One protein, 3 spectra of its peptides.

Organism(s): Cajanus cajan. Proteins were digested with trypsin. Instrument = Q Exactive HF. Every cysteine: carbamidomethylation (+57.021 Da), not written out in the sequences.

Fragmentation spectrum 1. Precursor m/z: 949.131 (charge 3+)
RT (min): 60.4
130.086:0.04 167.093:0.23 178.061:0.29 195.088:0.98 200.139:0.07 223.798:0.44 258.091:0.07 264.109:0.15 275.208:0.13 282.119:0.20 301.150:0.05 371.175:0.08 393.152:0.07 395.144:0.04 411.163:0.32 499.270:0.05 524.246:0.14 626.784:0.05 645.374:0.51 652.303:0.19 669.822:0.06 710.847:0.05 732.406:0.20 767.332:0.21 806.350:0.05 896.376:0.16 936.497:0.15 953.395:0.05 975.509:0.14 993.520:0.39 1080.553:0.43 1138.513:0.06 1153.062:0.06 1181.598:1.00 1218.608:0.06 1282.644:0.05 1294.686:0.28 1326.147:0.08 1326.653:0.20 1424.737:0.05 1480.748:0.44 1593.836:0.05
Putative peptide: GHSEIQDEGGKNIGEITSGGFSPCLKK
Certainty: 99%
Assignments: y2 at 275.21 | y5 at 645.37 | y6 at 732.41 | y8 at 936.50 | y9 at 993.52 | y10 at 1080.55 | y11 at 1181.60 | y12 at 1294.69 | y14 at 1480.75 | y15 at 1593.84 | y19(2+) at 975.51 | y24(2+) at 1282.64 | y25(2+) at 1326.15 | b2 at 195.09 | b3 at 282.12 | b4 at 411.16 | b5 at 524.25 | b6 at 652.30 | b7 at 767.33 | b8 at 896.38 | b9 at 953.40 | b11 at 1138.51 | b12(2+) at 626.78 | y1-NH3 at 130.09 | y22-NH3(2+) at 1153.06 | b3-H2O at 264.11 | b4-H2O at 393.15 | a2 at 167.09 | internal PC at 258.09 | internal PCL at 371.18 | internal PCLK at 499.27 | y25(2+) M+1 at 1326.65

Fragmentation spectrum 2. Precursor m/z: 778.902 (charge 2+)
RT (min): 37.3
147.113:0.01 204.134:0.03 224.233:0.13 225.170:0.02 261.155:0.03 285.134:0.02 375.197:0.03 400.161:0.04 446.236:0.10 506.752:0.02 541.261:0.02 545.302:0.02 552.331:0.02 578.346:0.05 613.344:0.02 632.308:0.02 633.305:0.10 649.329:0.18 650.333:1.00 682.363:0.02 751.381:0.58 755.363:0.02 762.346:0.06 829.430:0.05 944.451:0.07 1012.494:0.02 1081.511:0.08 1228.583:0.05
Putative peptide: KTVFHDFHVANGGK
Certainty: 99%
Assignments: y1 at 147.11 | y2 at 204.13 | y3 at 261.16 | y4 at 375.20 | y5 at 446.24 | y6 at 545.30 | y7 at 682.36 | y8 at 829.43 | y9 at 944.45 | y10 at 1081.51 | y10(2+) at 541.26 | y11 at 1228.58 | b5 at 613.34 | b8 at 1012.49 | b8(2+) at 506.75 | internal FHD at 400.16

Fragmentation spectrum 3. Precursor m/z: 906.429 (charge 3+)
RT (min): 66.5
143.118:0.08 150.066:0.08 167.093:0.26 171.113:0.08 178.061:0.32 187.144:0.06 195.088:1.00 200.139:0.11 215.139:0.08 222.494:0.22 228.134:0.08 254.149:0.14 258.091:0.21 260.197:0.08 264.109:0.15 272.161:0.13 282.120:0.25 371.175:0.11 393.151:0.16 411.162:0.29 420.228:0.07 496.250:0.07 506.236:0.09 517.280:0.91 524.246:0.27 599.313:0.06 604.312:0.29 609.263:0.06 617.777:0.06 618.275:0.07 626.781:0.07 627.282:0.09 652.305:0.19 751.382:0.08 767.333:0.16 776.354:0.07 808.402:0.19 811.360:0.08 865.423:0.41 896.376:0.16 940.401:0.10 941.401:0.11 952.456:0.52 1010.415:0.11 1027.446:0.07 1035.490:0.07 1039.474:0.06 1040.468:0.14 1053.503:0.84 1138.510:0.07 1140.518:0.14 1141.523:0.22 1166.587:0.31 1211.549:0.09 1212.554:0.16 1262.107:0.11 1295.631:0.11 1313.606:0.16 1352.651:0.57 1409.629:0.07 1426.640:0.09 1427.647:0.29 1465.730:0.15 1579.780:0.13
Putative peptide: GHSEIQDEGGKNIGEITSGGFSPCLK
Certainty: 99%
Assignments: y2 at 260.20 | y3 at 420.23 | y4 at 517.28 | y5 at 604.31 | y6 at 751.38 | y7 at 808.40 | y8 at 865.42 | y9 at 952.46 | y10 at 1053.50 | y11 at 1166.59 | y12 at 1295.63 | y13 at 1352.65 | y14 at 1465.73 | y15 at 1579.78 | y24(2+) at 1262.11 | b2 at 195.09 | b3 at 282.12 | b4 at 411.16 | b5 at 524.25 | b6 at 652.31 | b7 at 767.33 | b8 at 896.38 | b10 at 1010.42 | b11 at 1138.51 | b12(2+) at 626.78 | b15(2+) at 776.35 | y10-H2O at 1035.49 | b3-H2O at 264.11 | b4-H2O at 393.15 | b5-H2O at 506.24 | b12-H2O(2+) at 617.78 | a2 at 167.09 | a5 at 496.25 | internal IT-CO at 187.14 | internal NI-CO at 200.14 | internal IT at 215.14 | internal NI at 228.13 | internal PC at 258.09 | internal PCL at 371.18 | b12-H2O(2+) M+1 at 618.28 | b12(2+) M+1 at 627.28
Likely co-fragmented peptide: GITINTATVEYETENR, 2+, precursor 905.94. Ions: b2 at 171.11 | b3 at 272.16 | y6 at 811.36 | y7 at 940.40 | y8 at 1039.47 | y9 at 1140.52 | y10 at 1211.55 | y12 at 1426.64

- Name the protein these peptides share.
  Aminomethyltransferase (KK1_004552, A0A151STU4).

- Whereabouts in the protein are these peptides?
  KTVFHDFHVANGGK (37-50), GHSEIQDEGGKNIGEITSGGFSPCLK (336-361), GHSEIQDEGGKNIGEITSGGFSPCLKK (336-362).

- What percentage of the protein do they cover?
  The protein has 407 residues and they cover 41 of them (10%).